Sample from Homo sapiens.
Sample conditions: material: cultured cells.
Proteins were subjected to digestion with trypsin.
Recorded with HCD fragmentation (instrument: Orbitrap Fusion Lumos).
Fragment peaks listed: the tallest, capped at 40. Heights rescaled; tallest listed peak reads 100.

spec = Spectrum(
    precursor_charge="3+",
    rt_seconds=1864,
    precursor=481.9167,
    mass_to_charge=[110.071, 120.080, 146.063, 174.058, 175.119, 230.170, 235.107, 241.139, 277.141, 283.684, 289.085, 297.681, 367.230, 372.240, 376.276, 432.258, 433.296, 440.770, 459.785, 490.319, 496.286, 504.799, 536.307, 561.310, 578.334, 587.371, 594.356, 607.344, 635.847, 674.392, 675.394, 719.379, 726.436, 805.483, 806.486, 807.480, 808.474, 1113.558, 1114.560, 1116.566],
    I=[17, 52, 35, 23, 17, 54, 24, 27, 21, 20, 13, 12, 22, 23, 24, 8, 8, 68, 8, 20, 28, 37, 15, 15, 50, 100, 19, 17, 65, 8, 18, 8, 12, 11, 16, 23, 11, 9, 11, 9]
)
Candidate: [+42.0106]-MDFQHRPGGK[+229.1629]
Chance of being right: 0.99
Alternatives: none
Mods: acetylation on the N-terminus and a TMT 6/10/11-plex tag on K10 | Elemental formula: C60[13C]4H99N18[15N]O17S | Calculated monoisotopic mass: 1442.7292 Da | Error: -0.6 ppm | Protein: Splicing factor 3A subunit 2 (SF3A2, Q15428) | Protein positions: 1-10 | Observed mass: 1442.728 Da
Marked peaks: 110.07 [Imm-H] | 120.08 [Imm-F] | 146.06 [a1] | 174.06 [b1] | 230.17 [cleaved tag] | 289.09 [b2] | 372.24 [y5++] | 376.28 [y1] | 432.26 [y6-NH3++] | 433.30 [y2] | 440.77 [y6++] | 490.32 [y3] | 496.29 [y7-NH3++] | 504.80 [y7++] | 578.33 [y8++] | 587.37 [y4] | 635.85 [y9++]